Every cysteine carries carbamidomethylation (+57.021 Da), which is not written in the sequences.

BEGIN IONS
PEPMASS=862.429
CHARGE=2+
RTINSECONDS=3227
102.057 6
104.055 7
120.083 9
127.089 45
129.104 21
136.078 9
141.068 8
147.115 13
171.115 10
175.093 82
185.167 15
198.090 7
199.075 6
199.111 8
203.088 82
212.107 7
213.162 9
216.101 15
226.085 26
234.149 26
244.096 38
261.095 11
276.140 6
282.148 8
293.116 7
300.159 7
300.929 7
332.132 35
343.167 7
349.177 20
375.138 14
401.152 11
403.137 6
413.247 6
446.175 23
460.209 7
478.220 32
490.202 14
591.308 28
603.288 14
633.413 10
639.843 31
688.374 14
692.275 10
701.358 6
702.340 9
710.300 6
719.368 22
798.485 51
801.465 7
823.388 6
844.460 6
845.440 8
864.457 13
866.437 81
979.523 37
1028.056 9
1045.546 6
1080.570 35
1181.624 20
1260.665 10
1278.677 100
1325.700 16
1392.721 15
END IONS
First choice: AMENPTTIFQIEDSK, 99%
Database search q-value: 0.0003; Protein's organism: Brochothrix thermosphacta; Precursor neutral mass: 1722.843 Da
Interpreted peaks: 102.057 = immonium E, 104.055 = immonium M, 120.083 = immonium F, 129.104 = y1-H2O+, 147.115 = y1+, 171.115 = internal PT-CO, 175.093 = a2+, 199.111 = internal PT, 203.088 = b2+, 212.107 = internal NP, 216.101 = internal EN-CO, 226.085 = internal EN-H2O, 234.149 = y2+, 244.096 = internal EN, 261.095 = internal ME, 276.140 = internal FQ, 282.148 = internal PTT-H2O, 300.159 = internal PTT, 332.132 = b3+, 349.177 = y3+, 375.138 = internal MEN, 413.247 = internal PTTI, 446.175 = b4+, 460.209 = y4-H2O+, 478.220 = y4+, 591.308 = y5+, 639.843 = y11++, 688.374 = internal PTTIFQ, 701.358 = y6-H2O+, 702.340 = y6-NH3+, 719.368 = y6+, 866.437 = y7+, 979.523 = y8+, 1080.570 = y9+, 1181.624 = y10+, 1260.665 = y11-H2O+, 1278.677 = y11+, 1392.721 = y12+

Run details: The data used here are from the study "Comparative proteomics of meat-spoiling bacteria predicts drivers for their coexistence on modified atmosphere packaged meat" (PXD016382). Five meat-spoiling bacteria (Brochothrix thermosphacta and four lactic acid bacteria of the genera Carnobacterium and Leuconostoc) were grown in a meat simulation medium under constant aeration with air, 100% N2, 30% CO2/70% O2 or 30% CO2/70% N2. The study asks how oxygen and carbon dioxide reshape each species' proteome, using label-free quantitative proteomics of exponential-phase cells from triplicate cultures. The proteins had been digested by trypsin. Fragmentation was carried out by HCD, with Q Exactive HF-X as the instrument.